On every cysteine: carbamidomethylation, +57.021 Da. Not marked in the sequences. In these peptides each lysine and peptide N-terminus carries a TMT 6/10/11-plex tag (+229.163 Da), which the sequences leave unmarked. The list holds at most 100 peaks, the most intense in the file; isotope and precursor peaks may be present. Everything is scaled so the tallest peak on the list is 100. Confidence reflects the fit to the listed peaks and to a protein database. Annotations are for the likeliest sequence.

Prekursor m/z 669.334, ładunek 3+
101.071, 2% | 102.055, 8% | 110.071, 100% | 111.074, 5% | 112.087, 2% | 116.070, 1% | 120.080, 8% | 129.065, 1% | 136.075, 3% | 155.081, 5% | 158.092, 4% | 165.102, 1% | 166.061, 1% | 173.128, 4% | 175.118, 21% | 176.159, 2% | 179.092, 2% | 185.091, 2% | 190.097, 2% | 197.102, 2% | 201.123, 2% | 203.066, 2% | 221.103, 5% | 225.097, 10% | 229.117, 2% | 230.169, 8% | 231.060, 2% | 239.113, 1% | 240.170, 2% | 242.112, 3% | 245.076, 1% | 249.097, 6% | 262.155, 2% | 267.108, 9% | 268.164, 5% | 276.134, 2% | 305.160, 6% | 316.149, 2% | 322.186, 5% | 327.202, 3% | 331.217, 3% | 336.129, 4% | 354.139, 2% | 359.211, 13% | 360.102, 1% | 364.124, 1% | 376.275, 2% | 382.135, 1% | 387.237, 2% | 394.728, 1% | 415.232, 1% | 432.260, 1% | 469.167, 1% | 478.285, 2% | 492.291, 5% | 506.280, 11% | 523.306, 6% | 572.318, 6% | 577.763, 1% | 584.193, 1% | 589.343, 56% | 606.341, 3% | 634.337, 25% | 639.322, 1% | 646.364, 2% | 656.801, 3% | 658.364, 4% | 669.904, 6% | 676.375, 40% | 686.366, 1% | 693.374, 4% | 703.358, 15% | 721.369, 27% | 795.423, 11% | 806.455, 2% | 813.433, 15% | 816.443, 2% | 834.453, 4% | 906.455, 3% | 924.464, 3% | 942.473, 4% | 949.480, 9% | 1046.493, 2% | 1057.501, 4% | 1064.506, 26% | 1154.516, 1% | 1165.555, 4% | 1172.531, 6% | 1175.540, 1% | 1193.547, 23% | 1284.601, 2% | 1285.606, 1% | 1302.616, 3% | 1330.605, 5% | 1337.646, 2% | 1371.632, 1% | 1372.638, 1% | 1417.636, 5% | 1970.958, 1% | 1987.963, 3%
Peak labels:
110.071,Imm-H
589.343,y5
676.375,y6
721.369,b4
1064.506,b7
634.337,b3
1193.547,b8
175.118,y1
813.433,y7
703.358,b4-H2O
359.211,b1
506.280,b2
795.423,y7-H2O
225.097,internal HS
949.480,b6
267.108,internal EH
102.055,Imm-E
120.080,Imm-F
230.169,tag ion
1172.531,y10
249.097,internal EH-H2O
572.318,y5-NH3
305.160,y2-NH3
111.074,Imm-H 13C
322.186,y2
268.164,internal PGI
492.291,y4
155.081,internal PG
1330.605,b9
1417.636,b10
1165.555,a8
834.453,b5
942.473,y8
1057.501,y9
173.128,internal SI-CO
693.374,a4
158.092,y1-NH3
336.129,internal EHS-H2O
658.364,y6-H2O
606.341,a3
331.217,a1
924.464,y8-H2O
242.112,internal SPG
1302.616,a9
656.801,b9-H2O^2+
101.071,Imm-Q
197.102,internal HS-CO
478.285,a2
231.060,internal DD
201.123,internal SI
354.139,internal EHS
276.134,internal FQ
1046.493,b7-H2O
806.455,a5
203.066,internal DD-CO
112.087,Imm-R-NH3
816.443,b5-H2O
229.117,internal ID
316.149,internal SID
185.091,internal SP
1372.638,y12
469.167,internal DEHS
245.076,internal DE
382.135,internal DEH
1154.516,y10-H2O
239.113,internal EH-CO
415.232,internal PGIF
1175.540,b8-H2O
577.763,y10-H2O^2+
360.102,internal DDE
364.124,internal DEH-H2O
Candidate: EFQSIDDEHSPGIFR (0.99)
Mods: only the fixed ones
Elemental formula: C86[13C]4H133N22[15N]O29
Theoretical neutral mass: 2004.9744 Da
Species: Nematostella vectensis
Measured neutral mass: 2004.980 Da
Residues the ladder does not order: G12-I13

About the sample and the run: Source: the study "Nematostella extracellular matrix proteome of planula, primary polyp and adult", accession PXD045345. Material from Nematostella vectensis was analysed. Conditions of this sample: material: decellularized mesoglea (extracellular matrix). Digest: trypsin. Data acquired on Q Exactive.